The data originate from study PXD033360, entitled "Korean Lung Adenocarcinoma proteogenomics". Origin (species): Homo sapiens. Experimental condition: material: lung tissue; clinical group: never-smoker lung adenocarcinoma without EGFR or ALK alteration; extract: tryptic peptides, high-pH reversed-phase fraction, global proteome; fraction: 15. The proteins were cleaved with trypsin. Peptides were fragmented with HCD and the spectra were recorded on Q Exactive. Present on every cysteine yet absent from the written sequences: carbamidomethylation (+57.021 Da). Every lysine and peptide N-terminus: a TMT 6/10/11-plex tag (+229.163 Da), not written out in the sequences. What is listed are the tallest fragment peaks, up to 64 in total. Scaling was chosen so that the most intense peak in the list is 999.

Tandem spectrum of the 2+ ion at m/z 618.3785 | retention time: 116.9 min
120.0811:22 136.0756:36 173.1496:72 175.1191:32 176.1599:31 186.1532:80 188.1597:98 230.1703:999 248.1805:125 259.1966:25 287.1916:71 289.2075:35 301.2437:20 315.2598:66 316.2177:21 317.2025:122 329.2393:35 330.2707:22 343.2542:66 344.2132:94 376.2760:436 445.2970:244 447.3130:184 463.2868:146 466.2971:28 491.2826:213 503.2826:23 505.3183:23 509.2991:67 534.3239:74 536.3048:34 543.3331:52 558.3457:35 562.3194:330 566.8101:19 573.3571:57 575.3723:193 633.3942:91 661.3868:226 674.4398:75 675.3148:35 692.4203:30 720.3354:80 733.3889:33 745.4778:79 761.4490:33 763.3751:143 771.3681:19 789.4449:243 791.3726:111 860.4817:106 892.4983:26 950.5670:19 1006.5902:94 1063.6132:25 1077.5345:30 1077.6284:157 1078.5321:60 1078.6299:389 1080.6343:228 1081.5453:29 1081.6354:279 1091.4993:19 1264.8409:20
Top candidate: GGFAVQAK, high, 99%
Molecular formula: C51[13C]8H96N12[15N]2O14; Error: -1.2 ppm; Species: Homo sapiens; Measured neutral mass: 1234.742 Da
Peak labels:
120.0811 22 F immonium
136.0756 36 ?
173.1496 72 ?
175.1191 32 ?
176.1599 31 ?
186.1532 80 ?
188.1597 98 ?
230.1703 999 whole tag
248.1805 125 ?
259.1966 25 a1
287.1916 71 b1
289.2075 35 ?
301.2437 20 ?
315.2598 66 ?
316.2177 21 a2
317.2025 122 ?
329.2393 35 ?
330.2707 22 ?
343.2542 66 ?
344.2132 94 b2
376.2760 436 y1
445.2970 244 ?
447.3130 184 y2
463.2868 146 a3
466.2971 28 ?
491.2826 213 b3
503.2826 23 ?
505.3183 23 ?
509.2991 67 ?
534.3239 74 a4
536.3048 34 ?
543.3331 52 ?
558.3457 35 y3-NH3
562.3194 330 b4
566.8101 19 ?
573.3571 57 ?
575.3723 193 y3
633.3942 91 a5
661.3868 226 b5
674.4398 75 y4
675.3148 35 ?
692.4203 30 ?
720.3354 80 ?
733.3889 33 ?
745.4778 79 y5
761.4490 33 a6
763.3751 143 ?
771.3681 19 ?
789.4449 243 b6
791.3726 111 ?
860.4817 106 b7
892.4983 26 ?
950.5670 19 ?
1006.5902 94 ?
1063.6132 25 ?
1077.5345 30 ?
1077.6284 157 ?
1078.5321 60 ?
1078.6299 389 ?
1080.6343 228 ?
1081.5453 29 ?
1081.6354 279 ?
1091.4993 19 ?
1264.8409 20 ?